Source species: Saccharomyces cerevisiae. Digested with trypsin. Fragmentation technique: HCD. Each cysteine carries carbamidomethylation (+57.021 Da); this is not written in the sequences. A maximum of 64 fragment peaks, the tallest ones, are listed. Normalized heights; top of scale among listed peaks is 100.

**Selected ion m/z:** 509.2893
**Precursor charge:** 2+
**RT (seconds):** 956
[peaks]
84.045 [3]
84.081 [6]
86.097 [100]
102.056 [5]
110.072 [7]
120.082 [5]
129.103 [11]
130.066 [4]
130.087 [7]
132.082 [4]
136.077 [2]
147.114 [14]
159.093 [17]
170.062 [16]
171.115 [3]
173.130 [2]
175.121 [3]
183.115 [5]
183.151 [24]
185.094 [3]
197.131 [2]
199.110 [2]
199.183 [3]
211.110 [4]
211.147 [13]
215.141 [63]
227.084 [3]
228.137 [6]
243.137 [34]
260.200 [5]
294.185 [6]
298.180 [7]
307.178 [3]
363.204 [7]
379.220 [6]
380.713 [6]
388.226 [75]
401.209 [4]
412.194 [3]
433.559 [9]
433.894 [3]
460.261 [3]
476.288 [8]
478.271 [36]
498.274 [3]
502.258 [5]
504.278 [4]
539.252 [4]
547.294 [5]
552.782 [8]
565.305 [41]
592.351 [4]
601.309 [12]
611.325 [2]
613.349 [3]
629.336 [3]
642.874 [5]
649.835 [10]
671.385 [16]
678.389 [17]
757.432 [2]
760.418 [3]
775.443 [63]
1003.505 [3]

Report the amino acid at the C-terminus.
That is lysine (K).

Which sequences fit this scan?
#1 IEPLSPSFK [99%]

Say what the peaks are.
84.05 → E-H2O immonium
84.08 → K-NH3 immonium
86.10 → L/I immonium
102.06 → E immonium
120.08 → F immonium
129.10 → y(1)-H2O
130.09 → y(1)-NH3
147.11 → y(1)
183.15 → int(PL-CO)
185.09 → int(SP)
211.15 → int(PL)
215.14 → a(2)
243.14 → b(2)
294.19 → y(2)
298.18 → int(PLS)
363.20 → y(3)-H2O
379.22 → y(7)-H2O++
388.23 → y(7)++
460.26 → y(4)-H2O
478.27 → y(4)
547.29 → y(5)-H2O
565.31 → y(5)
629.34 → int(PLSPSF)
678.39 → y(6)
757.43 → y(7)-H2O
775.44 → y(7)
Likely interfering peptide: INPPTGADFHITSR/3 at m/z 509.27, with y(1) 175.12, b(2) 228.14, y(4) 476.29, y(5) 613.35, y(6) 760.42, y(9) 1003.51